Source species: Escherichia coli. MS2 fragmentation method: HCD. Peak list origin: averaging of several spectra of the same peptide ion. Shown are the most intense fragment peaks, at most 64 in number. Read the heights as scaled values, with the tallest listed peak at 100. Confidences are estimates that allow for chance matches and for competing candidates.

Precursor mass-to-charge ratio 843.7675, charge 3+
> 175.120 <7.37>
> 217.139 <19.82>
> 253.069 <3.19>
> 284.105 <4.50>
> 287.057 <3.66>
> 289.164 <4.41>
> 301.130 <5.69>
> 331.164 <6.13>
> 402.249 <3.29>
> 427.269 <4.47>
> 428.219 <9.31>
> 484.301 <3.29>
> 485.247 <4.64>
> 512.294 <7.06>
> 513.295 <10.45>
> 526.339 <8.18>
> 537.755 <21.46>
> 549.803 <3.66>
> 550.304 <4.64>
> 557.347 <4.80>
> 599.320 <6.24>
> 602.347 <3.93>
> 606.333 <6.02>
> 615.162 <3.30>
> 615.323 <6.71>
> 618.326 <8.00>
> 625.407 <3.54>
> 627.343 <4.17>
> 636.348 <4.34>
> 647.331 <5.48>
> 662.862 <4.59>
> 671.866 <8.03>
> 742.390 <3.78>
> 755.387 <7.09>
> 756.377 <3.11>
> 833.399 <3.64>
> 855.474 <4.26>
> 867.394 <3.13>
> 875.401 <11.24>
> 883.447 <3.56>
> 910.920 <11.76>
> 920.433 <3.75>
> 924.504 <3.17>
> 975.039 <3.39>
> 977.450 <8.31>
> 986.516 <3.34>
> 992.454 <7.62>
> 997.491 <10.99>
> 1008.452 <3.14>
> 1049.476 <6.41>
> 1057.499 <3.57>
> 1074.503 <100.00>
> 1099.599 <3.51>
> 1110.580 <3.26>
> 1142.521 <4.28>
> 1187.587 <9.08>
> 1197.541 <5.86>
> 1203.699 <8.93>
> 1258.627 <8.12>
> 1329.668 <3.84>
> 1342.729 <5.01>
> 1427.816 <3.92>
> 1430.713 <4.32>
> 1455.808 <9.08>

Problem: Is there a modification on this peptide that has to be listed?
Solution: None to report.

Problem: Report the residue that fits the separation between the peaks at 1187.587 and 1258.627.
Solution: The two peaks differ by 71.040; this matches alanine (A), residue mass 71.037.

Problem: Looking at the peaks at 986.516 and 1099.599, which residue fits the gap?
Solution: A residue mass of 113.084, that of leucine or isoleucine (L/I), matches the observed gap of 113.083.

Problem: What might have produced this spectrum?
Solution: RVNDKELMITAALPGSGEWGTQR
Match probability: 99%

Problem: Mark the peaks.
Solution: 175.12 is y1, 485.25 is b4, 537.76 is y10^2+, 550.30 is b9^2+, 627.34 is b11-18^2+, 636.35 is b11^2+, 647.33 is y5, 662.86 is b12-18^2+, 671.87 is b12^2+, 742.39 is b6, 833.40 is y7, 855.47 is b7, 920.43 is y8, 977.45 is y9, 986.52 is b8, 1074.50 is y10, 1099.60 is b9, 1187.59 is y11, 1258.63 is y12, 1329.67 is y13, 1342.73 is b12, 1427.82 is a13, 1430.71 is y14, 1455.81 is b13